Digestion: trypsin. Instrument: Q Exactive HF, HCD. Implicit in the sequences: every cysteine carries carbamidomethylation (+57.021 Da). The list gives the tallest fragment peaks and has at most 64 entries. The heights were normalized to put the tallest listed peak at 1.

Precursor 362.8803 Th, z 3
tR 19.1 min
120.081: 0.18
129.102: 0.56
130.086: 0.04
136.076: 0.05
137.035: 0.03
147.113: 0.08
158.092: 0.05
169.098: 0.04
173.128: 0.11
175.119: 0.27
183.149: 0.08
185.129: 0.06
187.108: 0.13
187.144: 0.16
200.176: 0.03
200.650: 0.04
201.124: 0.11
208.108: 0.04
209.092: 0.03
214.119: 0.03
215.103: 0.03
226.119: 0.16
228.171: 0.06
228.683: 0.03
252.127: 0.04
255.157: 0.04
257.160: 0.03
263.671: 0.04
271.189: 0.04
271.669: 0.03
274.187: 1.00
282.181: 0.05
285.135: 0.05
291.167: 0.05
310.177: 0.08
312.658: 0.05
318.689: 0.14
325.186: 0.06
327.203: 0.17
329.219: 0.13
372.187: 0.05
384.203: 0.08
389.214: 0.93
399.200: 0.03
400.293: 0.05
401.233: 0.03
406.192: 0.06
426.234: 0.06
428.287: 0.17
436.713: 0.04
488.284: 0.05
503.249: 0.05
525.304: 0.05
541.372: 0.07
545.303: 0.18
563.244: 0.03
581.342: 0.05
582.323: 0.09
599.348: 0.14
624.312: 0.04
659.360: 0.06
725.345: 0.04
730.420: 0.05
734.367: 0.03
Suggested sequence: KVTVNGVDVR
Probability: 99%
Modified residues: none | Calculated monoisotopic mass: 1085.6193 Da | Precursor error: -0.2 ppm | Observed mass: 1085.619 Da
Fragment matches:
158.09 y1-NH3
173.13 internal VT-CO
175.12 y1
187.11 internal VD-CO
200.18 a2
201.12 internal VT
214.12 internal VN
215.10 internal VD
228.17 b2
257.16 y2-NH3
271.67 b5(2+)
274.19 y2
329.22 b3
372.19 y3-NH3
389.21 y3
400.29 a4
428.29 b4
488.28 y4
525.30 b5-NH3
545.30 y5
581.34 b6-H2O
582.32 b6-NH3
599.35 b6